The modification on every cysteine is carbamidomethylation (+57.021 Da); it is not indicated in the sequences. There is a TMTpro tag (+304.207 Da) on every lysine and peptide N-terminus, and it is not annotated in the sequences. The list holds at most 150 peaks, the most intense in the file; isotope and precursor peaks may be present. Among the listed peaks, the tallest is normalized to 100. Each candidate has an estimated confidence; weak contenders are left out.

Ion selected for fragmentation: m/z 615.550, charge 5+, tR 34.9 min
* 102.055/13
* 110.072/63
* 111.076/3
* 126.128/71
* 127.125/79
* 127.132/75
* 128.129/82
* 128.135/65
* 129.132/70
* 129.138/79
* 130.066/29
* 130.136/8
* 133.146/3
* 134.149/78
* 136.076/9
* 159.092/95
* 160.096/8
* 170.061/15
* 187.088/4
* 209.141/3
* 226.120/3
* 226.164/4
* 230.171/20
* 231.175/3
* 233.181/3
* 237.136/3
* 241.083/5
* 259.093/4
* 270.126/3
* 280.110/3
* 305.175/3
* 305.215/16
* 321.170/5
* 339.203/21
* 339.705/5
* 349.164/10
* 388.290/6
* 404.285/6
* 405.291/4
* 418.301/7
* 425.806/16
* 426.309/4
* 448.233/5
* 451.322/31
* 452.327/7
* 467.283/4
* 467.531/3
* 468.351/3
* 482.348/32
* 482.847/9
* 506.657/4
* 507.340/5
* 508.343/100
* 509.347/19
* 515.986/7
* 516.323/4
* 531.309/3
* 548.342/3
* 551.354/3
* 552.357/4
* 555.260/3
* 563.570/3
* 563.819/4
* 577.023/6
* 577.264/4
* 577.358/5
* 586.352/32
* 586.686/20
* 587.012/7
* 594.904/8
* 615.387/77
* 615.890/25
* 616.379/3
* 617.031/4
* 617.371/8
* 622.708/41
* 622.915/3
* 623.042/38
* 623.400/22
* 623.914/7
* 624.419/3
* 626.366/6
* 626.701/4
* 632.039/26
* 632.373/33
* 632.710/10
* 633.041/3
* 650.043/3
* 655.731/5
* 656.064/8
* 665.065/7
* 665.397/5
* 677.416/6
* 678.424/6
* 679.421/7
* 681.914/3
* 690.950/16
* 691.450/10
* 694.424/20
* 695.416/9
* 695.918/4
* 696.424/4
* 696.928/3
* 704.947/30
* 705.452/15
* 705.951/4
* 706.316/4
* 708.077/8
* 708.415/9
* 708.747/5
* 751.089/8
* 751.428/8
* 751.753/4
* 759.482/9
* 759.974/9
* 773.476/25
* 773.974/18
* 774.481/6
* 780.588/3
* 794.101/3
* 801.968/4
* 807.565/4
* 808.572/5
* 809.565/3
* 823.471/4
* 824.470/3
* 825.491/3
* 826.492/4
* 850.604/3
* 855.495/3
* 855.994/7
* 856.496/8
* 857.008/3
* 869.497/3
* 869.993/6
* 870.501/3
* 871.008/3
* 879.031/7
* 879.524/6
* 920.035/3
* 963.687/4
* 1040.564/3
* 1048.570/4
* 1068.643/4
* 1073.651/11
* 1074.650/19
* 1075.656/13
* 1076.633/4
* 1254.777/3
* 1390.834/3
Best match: IKLPQGYHPNHVEEEWGK (0.99)
Calculated monoisotopic mass: 3072.6967 Da
Matched intensity: 69%
Cleavages seen: 15 of 17
From protein: Microtubule-actin cross-linking factor 1, isoforms 1/2/3/4 (Macf1, Q9QXZ0)
Neutral mass: 3072.714 Da
What each peak is: 102.055 [immonium E], 110.072 [immonium H], 111.076 [immonium H isotope], 126.128 [reporter ion], 127.125 [reporter ion], 127.132 [reporter ion], 128.129 [reporter ion], 128.135 [reporter ion], 129.132 [reporter ion], 129.138 [reporter ion], 130.136 [reporter ion], 133.146 [reporter ion], 134.149 [reporter ion], 136.076 [immonium Y], 159.092 [immonium W], 160.096 [immonium W isotope], 209.141 [HV-CO internal], 226.120 [PQ internal], 226.164 [y1++], 237.136 [HV internal], 241.083 [EE-H2O internal], 259.093 [EE internal], 305.215 [whole tag], 339.203 [y3-NH3++], 339.705 [y3-NH3++ isotope], 349.164 [HPN internal], 418.301 [b1+], 425.806 [b2++], 426.309 [b2++ isotope], 448.233 [PNHV internal], 451.322 [y1+], 452.327 [y1+ isotope], 482.348 [b3++], 482.847 [b3++ isotope], 508.343 [y2+], 509.347 [y2+ isotope], 515.986 [b8+++], 516.323 [b8+++ isotope], 548.342 [b9+++], 586.352 [b10+++], 586.686 [b10+++ isotope], 594.904 [b5++], 632.039 [b11+++], 632.373 [b11+++ isotope], 632.710 [b11+++ 2nd isotope], 633.041 [b11+++ 3rd isotope], 665.065 [b12+++], 665.397 [b12+++ isotope], 694.424 [y3+], 704.947 [b7++], 705.452 [b7++ isotope], 705.951 [b7++ 2nd isotope], 706.316 [PNHVEE internal], 708.077 [b13+++], 708.415 [b13+++ isotope], 708.747 [b13+++ 2nd isotope], 751.089 [b14+++], 751.428 [b14+++ isotope], 773.476 [b8++], 773.974 [b8++ isotope], 774.481 [b8++ 2nd isotope], 794.101 [b15+++], 823.471 [y4+], 824.470 [y4+ isotope], 850.604 [b2+], 879.031 [b10++], 963.687 [b3+]

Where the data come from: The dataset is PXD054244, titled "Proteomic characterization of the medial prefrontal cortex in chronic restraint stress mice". Species of origin: Mus musculus. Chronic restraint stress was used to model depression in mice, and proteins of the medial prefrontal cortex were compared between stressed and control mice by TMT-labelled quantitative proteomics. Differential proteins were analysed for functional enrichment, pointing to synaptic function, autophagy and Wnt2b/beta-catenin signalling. Cleavage enzyme: trypsin. Measured on Orbitrap Fusion Lumos.